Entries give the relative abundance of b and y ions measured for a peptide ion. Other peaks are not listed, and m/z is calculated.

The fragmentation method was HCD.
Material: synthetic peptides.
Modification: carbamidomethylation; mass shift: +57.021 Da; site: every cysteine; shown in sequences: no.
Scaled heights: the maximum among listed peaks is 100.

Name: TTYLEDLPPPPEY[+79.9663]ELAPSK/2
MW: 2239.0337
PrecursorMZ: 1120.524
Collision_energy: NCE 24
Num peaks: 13
331.198 12 y3
402.235 1 y4
479.250 3 b4
608.293 3 b5
702.826 17 y12^2+
723.320 15 b6
836.404 21 b7
933.456 3 b8
1210.539 6 y10
1307.592 13 y11
1404.645 100 y12
1517.729 2 y13
1632.756 2 y14

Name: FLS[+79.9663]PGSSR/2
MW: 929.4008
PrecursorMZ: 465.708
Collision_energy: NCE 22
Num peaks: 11
175.119 4 y1
252.132 10 y5^2+
261.160 46 b2
335.631 2 y6^2+
349.183 4 y3
392.173 13 y7^2+
406.204 11 y4
428.158 44 b3
503.257 100 y5
670.256 82 y6
783.340 8 y7

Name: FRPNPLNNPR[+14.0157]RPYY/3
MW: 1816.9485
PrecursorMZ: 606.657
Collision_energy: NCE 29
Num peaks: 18
182.081 4 y1
304.177 19 b2
306.666 9 b5^2+
363.208 2 b6^2+
420.230 2 b7^2+
433.238 4 y6^2+
442.197 4 y3
477.251 1 b8^2+
515.273 18 b4
547.281 1 y8^2+
598.298 4 y4
610.836 3 b10^2+
652.349 5 y10^2+
688.887 4 b11^2+
725.409 4 b6
757.897 100 y12^2+
839.452 4 b7
953.495 4 b8